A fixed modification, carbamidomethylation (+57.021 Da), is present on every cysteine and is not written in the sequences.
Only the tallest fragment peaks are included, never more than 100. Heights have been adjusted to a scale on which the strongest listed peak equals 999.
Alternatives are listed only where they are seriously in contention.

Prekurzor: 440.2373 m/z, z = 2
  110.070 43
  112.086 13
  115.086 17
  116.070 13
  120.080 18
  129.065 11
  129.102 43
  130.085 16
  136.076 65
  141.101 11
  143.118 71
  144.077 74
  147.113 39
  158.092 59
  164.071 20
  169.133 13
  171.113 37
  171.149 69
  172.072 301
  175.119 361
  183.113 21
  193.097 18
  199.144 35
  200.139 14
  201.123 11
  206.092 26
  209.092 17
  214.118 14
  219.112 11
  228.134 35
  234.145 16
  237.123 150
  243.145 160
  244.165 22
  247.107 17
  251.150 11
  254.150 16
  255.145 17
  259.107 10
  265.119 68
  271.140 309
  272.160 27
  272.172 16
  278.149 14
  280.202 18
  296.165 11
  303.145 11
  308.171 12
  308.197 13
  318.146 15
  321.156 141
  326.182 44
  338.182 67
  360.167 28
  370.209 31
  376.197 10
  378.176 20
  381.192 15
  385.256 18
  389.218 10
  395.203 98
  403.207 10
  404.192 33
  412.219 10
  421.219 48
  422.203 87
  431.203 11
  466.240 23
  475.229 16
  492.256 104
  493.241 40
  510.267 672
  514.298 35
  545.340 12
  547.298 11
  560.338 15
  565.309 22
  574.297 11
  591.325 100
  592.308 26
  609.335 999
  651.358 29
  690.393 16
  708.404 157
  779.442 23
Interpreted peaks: 175.119 -> y1+ | 338.182 -> y2+ | 510.267 -> y4+ | 609.335 -> y5+ | 708.404 -> y6+ | 779.442 -> y7+ | 172.072 -> b2+ | 271.140 -> b3+ | 370.209 -> b4+ | 158.092 -> y1-NH3+ | 321.156 -> y2-NH3+ | 421.219 -> y3-H2O+ | 422.203 -> y3-NH3+ | 492.256 -> y4-H2O+ | 493.241 -> y4-NH3+ | 591.325 -> y5-H2O+ | 592.308 -> y5-NH3+ | 296.165 -> y5-H2O++ | 690.393 -> y6-H2O+ | 144.077 -> a2+ | 243.145 -> a3+ | 143.118 -> int(AV-CO) | 171.113 -> int(AV) | 171.149 -> int(VV-CO) | 199.144 -> int(VV) | 237.123 -> int(TY-CO) | 247.107 -> int(TY-H2O) | 254.150 -> int(VAT-H2O) | 265.119 -> int(TY) | 272.160 -> int(VAT) | 112.086 -> Imm-R-NH3 | 136.076 -> Imm-Y
Putative IDs:
1. [Carbamyl]-GAVVATYR (99%)
Elemental formula: C38H62N12O12
Share of listed intensity explained: 80%
Protein match: Deaminated glutathione amidase (NIT1, Q86X76)

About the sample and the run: Source species: Homo sapiens. Sample details: clinical group: histologically normal; time: fetal; material: placenta; extract: basic reversed-phase peptide fractionation; method: basic reversed-phase fractionation, LTQ Orbitrap Elite; fraction: 23. Digestion of the proteins employed trypsin. Spectra were acquired by HCD fragmentation.